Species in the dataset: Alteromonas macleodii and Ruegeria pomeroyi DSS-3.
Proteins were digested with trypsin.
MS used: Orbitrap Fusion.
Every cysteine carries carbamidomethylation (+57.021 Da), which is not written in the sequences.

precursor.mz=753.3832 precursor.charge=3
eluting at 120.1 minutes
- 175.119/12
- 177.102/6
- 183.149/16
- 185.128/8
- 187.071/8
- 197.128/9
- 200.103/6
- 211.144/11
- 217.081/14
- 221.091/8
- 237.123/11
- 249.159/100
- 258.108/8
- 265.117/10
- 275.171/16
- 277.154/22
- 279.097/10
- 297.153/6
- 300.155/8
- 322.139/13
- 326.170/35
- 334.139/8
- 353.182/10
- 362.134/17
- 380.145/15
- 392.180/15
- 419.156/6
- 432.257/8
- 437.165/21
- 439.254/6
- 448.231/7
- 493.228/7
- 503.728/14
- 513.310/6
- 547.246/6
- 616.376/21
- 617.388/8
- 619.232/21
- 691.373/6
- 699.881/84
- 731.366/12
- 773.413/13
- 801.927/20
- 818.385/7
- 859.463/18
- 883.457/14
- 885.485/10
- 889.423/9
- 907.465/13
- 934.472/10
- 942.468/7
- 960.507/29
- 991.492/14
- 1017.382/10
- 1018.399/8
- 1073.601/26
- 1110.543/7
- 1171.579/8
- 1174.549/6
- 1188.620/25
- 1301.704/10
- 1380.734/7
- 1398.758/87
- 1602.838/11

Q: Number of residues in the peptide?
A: Residues: 19.

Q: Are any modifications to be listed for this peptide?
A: No, nothing to report.

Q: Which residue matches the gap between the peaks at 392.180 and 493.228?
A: The spacing comes out at 101.048. That corresponds to threonine (T), residue mass 101.048.

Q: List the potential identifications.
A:
1. LYDTYGFPLDLTQDALREK (0.99)

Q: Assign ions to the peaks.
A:
- y3, 432.26
- y5, 616.38
- y7, 859.46
- y8, 960.51
- y9, 1073.60
- y10, 1188.62
- y11, 1301.70
- y12, 1398.76
- y12++, 699.88
- y13++, 773.41
- y14, 1602.84
- y14++, 801.93
- y15++, 883.46
- y17++, 991.49
- b2, 277.15
- b3, 392.18
- b4, 493.23
- y12-H2O, 1380.73
- y12-NH3++, 691.37
- a2, 249.16
- internal PL-CO, 183.15
- internal AL, 185.13
- internal DA, 187.07
- internal PL, 211.14
- internal DT, 217.08
- internal YG, 221.09
- internal TY-CO, 237.12
- internal TY, 265.12
- internal YD, 279.10
- internal DAL, 300.16
- internal TYG, 322.14
- internal PLD, 326.17
- internal YDT-H2O, 362.13
- internal YDT, 380.15
- internal DTYG, 437.17
- internal PLDL, 439.25

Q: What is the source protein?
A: Alanine--tRNA ligase (alaS, Q5LRU1, Ruegeria pomeroyi), residues 390 to 408.